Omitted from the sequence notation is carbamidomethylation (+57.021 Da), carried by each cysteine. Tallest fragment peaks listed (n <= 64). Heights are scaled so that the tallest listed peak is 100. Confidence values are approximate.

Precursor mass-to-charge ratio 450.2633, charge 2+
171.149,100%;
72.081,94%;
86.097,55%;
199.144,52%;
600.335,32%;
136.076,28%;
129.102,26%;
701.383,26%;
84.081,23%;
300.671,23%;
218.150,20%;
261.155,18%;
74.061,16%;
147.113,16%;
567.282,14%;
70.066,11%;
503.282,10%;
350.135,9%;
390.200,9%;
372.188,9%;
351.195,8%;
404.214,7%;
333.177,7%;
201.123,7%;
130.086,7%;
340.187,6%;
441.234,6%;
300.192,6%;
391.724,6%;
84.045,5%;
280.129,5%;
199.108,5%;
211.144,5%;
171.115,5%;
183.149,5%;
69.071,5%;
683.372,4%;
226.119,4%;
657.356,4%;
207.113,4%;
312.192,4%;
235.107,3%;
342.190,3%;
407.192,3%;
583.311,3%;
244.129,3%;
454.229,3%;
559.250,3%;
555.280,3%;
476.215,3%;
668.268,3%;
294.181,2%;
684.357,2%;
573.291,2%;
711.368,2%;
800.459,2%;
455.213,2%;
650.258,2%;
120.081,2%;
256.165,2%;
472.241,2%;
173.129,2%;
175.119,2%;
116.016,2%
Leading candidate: VVTPLENK 0.99
Molecular formula: C40H70N10O13
Calculated monoisotopic mass: 898.5124 Da
Precursor error: -0.4 ppm
Intensity explained: 81%
Bond coverage: 7 of 7
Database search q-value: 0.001
Protein match: Putative lipoprotein (PBR_1365, D8DUP2)
Protein's organism: Segatella baroniae
Observed mass: 898.512 Da
Specificity: one end was not made by the enzyme
Order not shown by the fragments: none
Fragment ions: 171.149: a2; 72.081: imm V; 86.097: imm L/I; 199.144: b2; 600.335: y5; 129.102: y1-H2O; 701.383: y6; 84.081: imm K-NH3; 300.671: y5++; 261.155: y2; 74.061: imm T; 147.113: y1; 70.066: imm P; 503.282: y4; 390.200: y3; 372.188: y3-H2O; 351.195: y6++; 201.123: int(VT); 130.086: y1-NH3; 340.187: int(PLE); 441.234: int(TPLE); 300.192: b3; 391.724: y7-H2O++; 84.045: imm E-H2O; 199.108: int(TP); 211.144: int(PL); 171.115: int(TP-CO); 183.149: int(PL-CO); 683.372: y6-H2O; 312.192: int(TPL); 342.190: y6-H2O++; 583.311: y5-NH3; 244.129: y2-NH3; 454.229: int(PLEN); 294.181: int(TPL-H2O); 684.357: y6-NH3; 800.459: y7; 173.129: int(VT-CO)

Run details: Species sampled: Segatella baroniae B14. Sample conditions: strain: B14; material: cells; medium: M2-B. Digestion of the proteins employed trypsin. Peptides were fragmented with HCD and the spectra were recorded on Q Exactive HF.